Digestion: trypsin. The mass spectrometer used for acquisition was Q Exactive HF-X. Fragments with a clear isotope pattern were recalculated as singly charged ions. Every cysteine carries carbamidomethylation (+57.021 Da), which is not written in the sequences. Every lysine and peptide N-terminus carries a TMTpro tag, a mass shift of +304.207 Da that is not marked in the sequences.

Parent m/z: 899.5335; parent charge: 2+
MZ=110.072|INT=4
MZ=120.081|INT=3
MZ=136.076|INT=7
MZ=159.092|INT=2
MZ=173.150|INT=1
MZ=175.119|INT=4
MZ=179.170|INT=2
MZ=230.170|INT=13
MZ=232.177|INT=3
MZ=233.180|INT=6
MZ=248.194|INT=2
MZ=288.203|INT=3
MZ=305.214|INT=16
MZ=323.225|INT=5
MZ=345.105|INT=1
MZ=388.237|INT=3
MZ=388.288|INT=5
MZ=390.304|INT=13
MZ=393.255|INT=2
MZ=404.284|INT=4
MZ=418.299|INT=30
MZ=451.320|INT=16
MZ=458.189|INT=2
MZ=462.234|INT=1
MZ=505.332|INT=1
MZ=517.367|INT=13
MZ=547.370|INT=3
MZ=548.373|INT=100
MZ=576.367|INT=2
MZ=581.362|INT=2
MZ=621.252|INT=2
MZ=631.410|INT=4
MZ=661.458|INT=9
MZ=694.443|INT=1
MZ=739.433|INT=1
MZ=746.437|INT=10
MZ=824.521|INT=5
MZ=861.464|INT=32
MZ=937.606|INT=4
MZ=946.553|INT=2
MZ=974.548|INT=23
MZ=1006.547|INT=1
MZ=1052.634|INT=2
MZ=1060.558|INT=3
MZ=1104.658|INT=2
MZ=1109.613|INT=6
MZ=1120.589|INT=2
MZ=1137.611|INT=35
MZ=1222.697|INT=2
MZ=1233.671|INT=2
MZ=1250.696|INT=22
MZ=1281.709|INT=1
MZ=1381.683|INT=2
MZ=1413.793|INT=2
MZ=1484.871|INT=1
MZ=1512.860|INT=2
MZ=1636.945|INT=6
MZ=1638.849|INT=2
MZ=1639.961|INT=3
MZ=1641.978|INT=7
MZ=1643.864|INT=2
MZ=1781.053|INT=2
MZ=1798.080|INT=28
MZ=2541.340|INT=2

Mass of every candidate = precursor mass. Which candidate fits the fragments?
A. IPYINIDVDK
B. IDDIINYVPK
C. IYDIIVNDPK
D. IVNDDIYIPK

Choose D, IVNDDIYIPK. How many b and y ions match? 2 for A, 4 for B, 5 for C and 15 for D.

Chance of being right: 99%
Explained peaks:
451.32,y1
548.37,y2
661.46,y3
824.52,y4
937.61,y5
1052.63,y6
1281.71,y8
418.30,b1
517.37,b2
631.41,b3
746.44,b4
861.46,b5
974.55,b6
1137.61,b7
1250.70,b8
1120.59,b7-NH3
1233.67,b8-NH3
390.30,a1
946.55,a6
1109.61,a7
1222.70,a8
345.11,internal NDD
458.19,internal NDDI
136.08,imm Y
305.21,intact tag